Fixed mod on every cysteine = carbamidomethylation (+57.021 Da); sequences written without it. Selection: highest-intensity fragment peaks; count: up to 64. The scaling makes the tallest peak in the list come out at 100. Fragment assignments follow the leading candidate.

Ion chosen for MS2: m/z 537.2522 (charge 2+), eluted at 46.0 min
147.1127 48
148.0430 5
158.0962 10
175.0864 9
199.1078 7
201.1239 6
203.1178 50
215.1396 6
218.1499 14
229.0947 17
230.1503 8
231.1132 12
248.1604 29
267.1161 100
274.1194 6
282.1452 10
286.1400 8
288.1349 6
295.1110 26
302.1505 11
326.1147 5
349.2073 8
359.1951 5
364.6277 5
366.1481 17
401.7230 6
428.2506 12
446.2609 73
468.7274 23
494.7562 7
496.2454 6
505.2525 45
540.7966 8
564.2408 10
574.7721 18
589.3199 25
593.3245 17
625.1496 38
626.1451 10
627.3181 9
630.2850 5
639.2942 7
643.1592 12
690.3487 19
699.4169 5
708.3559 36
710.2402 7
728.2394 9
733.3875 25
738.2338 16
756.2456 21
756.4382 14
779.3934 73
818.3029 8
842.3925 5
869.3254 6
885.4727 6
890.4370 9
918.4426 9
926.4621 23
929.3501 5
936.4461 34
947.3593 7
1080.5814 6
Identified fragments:
  147.1127 y1
  248.1604 y2
  349.2073 y3
  446.2609 y4
  593.3245 y5
  708.3559 y6
  779.3934 y7
  926.4621 y8
  295.1110 b2
  366.1481 b3
  230.1503 y2-H2O
  428.2506 y4-H2O
  690.3487 y6-H2O
  231.1132 b2-CH4SO
  302.1505 b3-CH4SO
  564.2408 b5-CH4SO
  267.1161 a2
  505.2525 precursor-CH4SO 2+
  199.1078 PT internal
Ranking:
  M[Oxidation]FAS[Formyl]FPTTK [0.90]
Mods: oxidation on M1 and formylation on S4
Elemental formula: C49H72N10O15S
Monoisotopic mass: 1072.4899 Da
Precursor error: -0.1 ppm
Bonds covered: 8 of 8
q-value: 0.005
Observed mass: 1072.490 Da
Order taken from the database: none

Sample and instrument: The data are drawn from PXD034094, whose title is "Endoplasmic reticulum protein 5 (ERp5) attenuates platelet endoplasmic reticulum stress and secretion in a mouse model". Organism(s): Mus musculus. Conditions of this sample: genotype: wild type; material: platelet releasate; treatment: thrombin 0.5 U/ml; time: 5 min; sex: male. Digestion of the proteins employed trypsin. Acquisition details: instrument Q Exactive HF, fragmentation HCD.